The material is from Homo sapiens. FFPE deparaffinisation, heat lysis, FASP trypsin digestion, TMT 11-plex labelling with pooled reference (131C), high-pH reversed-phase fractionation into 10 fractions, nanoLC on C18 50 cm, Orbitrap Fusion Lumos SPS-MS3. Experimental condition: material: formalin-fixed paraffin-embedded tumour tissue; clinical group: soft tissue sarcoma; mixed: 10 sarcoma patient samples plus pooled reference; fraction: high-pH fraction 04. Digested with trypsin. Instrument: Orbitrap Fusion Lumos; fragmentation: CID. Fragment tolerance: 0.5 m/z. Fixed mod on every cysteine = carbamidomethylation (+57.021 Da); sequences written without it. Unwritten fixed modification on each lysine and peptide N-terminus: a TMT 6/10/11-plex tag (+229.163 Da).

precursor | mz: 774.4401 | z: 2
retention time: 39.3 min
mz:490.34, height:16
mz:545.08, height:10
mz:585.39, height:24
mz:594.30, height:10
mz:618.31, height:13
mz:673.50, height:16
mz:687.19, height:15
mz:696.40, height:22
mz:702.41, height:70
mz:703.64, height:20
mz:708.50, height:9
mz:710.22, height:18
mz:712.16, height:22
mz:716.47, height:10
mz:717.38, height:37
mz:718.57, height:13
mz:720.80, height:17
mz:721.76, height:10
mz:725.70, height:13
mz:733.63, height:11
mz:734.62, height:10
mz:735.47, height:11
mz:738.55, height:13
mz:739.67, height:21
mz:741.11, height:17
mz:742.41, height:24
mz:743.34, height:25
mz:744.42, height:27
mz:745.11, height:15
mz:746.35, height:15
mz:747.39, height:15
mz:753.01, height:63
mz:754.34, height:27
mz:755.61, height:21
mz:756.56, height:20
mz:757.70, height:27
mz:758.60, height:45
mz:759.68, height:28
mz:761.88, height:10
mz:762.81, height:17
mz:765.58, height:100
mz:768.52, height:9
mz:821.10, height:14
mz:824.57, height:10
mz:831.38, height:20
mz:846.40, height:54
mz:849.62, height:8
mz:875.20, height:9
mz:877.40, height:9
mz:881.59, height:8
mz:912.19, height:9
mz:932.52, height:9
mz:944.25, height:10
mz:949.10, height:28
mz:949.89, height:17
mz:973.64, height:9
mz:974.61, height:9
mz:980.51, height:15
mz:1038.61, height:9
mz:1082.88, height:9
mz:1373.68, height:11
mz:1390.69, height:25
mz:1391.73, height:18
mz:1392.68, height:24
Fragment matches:
- b2, 702.41
- y6, 717.38
- y6 13C, 718.57
- precursor-H2O++, 765.58
- b3, 831.38
- y7, 846.40
- b8, 1373.68
Best hit: KDESPATWR
Match probability: 0.95
Elemental formula: C63[13C]8H112N16[15N]2O20
Monoisotopic mass: 1546.8509 Da
Precursor mass error: +9.5 ppm
Protein: Protein phosphatase 1 regulatory subunit 12A (PPP1R12A, O14974)
Residues: 429-437
Organism: Homo sapiens